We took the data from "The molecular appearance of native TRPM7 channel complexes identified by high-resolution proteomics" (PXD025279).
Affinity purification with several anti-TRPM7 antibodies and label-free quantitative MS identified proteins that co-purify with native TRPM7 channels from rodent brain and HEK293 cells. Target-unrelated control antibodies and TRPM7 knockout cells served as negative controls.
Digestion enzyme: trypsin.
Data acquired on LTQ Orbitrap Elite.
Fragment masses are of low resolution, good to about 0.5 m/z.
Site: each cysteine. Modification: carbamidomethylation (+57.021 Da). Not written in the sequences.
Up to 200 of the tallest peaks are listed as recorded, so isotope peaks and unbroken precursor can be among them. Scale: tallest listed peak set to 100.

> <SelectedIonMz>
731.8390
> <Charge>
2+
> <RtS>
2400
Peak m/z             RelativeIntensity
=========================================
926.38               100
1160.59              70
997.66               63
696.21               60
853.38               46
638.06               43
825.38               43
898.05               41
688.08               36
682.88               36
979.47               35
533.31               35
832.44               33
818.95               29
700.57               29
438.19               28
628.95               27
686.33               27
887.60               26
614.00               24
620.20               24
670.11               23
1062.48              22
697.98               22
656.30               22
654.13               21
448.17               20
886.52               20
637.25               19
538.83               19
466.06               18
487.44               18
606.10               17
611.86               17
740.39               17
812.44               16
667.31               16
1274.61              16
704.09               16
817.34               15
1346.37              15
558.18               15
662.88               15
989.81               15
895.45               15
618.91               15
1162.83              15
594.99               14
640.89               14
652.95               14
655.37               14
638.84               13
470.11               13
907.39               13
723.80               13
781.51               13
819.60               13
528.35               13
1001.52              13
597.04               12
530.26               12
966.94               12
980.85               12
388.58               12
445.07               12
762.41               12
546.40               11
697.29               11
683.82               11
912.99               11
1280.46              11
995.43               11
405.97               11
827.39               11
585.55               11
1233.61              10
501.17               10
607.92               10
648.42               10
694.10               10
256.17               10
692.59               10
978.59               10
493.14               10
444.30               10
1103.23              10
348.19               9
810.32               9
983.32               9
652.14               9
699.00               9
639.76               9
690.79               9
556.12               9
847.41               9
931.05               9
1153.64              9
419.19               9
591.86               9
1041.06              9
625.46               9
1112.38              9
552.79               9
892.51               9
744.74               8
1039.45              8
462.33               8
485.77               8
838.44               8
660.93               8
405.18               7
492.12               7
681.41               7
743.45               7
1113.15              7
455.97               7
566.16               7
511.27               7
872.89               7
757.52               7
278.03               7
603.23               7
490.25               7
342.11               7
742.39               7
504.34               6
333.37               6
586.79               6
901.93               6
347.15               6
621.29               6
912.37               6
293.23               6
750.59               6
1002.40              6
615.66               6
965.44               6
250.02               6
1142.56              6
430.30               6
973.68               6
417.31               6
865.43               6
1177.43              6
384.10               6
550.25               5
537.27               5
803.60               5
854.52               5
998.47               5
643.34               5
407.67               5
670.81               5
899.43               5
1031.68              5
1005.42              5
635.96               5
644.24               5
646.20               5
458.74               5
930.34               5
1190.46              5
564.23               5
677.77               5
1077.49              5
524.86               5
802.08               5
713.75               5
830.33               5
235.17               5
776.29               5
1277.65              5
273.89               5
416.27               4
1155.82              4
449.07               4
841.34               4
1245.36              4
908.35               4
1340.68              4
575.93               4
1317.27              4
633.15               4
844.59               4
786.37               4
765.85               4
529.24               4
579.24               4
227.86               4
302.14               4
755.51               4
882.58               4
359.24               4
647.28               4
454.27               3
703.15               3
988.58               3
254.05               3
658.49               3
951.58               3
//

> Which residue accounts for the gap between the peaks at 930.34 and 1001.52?
A difference of 71.18 is observed; it matches alanine (A), residue mass 71.04.

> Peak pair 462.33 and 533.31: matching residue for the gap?
The two peaks differ by 70.98; this matches alanine (A), residue mass 71.04.

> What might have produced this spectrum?
#1 STNYATEYAESVK - 0.99

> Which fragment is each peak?
926.38 = y8; 1160.59 = y10; 997.66 = y9; 696.21 = y6; 638.06 = y11^2+ or b6; 825.38 = y7; 688.08 = y12^2+; 533.31 = y5; 438.19 = a4; 620.20 = b6-H2O; 448.17 = b4-H2O; 466.06 = b4; 1274.61 = y11; 1001.52 = b9; 697.29 = y6 M+1; 983.32 = b9-H2O; 1112.38 = b10-H2O; 462.33 = y4; 912.37 = b8-H2O; 1002.40 = b9 M+1; 1142.56 = y10-H2O; 537.27 = b5; 998.47 = y9 M+1; 930.34 = b8

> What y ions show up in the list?
y4, y5, y6, y7, y8, y9, y10, y11 and y12.

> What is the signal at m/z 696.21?
Assignment for m/z 696.21: y6, i.e. the last 6 residues (YAESVK), charge 1+.

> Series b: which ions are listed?
b4, b5, b8 and b9.